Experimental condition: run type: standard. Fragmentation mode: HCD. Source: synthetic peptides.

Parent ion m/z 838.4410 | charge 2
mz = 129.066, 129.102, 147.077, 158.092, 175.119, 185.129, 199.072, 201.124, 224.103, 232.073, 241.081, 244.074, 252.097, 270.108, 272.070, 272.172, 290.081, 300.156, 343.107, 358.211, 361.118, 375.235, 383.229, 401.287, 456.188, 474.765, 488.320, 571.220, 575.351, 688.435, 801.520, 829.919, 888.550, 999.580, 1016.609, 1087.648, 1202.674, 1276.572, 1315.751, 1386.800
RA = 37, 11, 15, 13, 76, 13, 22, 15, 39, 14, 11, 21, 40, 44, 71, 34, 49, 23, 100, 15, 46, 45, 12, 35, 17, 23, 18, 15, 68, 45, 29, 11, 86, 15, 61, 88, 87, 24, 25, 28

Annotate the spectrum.
158.09 is y1-NH3, 175.12 is y1, 185.13 is internal-AL, 201.12 is internal-SL, 232.07 is internal-C[Carbamidomethyl]A, 272.07 is b2-H2O, 290.08 is b2, 300.16 is internal-ALD, 343.11 is b3-H2O, 358.21 is y3-NH3, 361.12 is b3, 375.24 is y3, 456.19 is b4-H2O, 488.32 is y4, 571.22 is b5-H2O, 575.35 is y5, 688.44 is y6, 801.52 is y7, 829.92 is prec-NH3++, 888.55 is y8, 999.58 is y9-NH3, 1016.61 is y9, 1087.65 is y10, 1202.67 is y11, 1315.75 is y12, 1386.80 is y13

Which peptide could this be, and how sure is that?
EC[Carbamidomethyl]ALDAQSLISISLR (prob. 99%)

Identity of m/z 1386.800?
That peak, m/z 1386.800, is y13: the last 13 residues (ALDAQSLISISLR), charge 1+.